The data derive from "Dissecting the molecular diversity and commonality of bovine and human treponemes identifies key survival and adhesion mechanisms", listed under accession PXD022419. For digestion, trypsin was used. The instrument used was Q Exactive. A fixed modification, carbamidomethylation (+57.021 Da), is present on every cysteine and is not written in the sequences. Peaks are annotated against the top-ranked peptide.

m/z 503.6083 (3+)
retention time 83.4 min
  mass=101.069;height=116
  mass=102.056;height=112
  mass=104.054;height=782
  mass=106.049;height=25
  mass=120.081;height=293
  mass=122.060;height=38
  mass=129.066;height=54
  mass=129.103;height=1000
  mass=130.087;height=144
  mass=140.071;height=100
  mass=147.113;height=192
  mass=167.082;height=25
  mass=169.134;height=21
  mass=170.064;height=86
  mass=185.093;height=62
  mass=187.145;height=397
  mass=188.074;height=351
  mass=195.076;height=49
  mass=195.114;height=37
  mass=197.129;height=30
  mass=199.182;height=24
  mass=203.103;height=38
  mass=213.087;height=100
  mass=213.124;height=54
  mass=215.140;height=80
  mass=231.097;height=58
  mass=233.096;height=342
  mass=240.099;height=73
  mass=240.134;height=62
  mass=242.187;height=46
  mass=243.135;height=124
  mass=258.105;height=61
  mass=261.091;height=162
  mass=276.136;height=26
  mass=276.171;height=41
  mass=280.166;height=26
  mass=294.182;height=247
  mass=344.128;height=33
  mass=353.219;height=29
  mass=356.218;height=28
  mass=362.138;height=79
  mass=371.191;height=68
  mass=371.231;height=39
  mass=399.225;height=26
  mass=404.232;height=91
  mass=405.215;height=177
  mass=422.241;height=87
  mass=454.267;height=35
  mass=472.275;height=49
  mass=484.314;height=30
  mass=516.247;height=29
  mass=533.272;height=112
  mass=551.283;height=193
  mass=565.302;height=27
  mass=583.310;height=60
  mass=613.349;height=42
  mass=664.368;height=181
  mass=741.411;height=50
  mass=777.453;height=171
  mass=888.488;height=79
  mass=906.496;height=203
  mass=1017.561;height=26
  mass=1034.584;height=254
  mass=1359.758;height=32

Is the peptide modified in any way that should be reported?
Negative.

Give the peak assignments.
147.11 y1 +K, 294.18 y2 +F, 422.24 y3 +Q, 551.28 y4 +E, 664.37 y5 +L, 777.45 y6 +L, 906.50 y7 +E, 1034.58 y8 +K, 261.09 b2 +ME, 362.14 b3 +T, 129.10 y1-H2O, 130.09 y1-NH3, 276.17 y2-H2O, 404.23 y3-H2O, 405.22 y3-NH3, 533.27 y4-H2O, 888.49 y7-H2O, 1017.56 y8-NH3, 1359.76 y11-H2O, 344.13 b3-H2O, 233.10 a2, 187.15 int TI-CO, 197.13 int TI-H2O, 203.10 int ET-CO, 213.09 int ET-H2O, 215.14 int TI, 231.10 int ET, 242.19 int IK, 243.14 int EL, 276.14 int QF, 353.22 int IKE-H2O, 356.22 int ELL, 371.19 int LEQ, 371.23 int IKE, 472.28 int ETIK, 484.31 int IKEL, 102.06 immonium E, 104.05 immonium M, 120.08 immonium F

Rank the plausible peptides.
METIKELLEQFK
Confidence: 99%

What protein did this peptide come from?
Benzoyl-CoA reductase, subunit C (HMPREF9195_01437, A0AA87NRR8, Treponema medium), residues 1 to 12.

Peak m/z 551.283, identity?
m/z 551.283 is y4: the last 4 residues (EQFK), charge 1+.

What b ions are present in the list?
b2 and b3.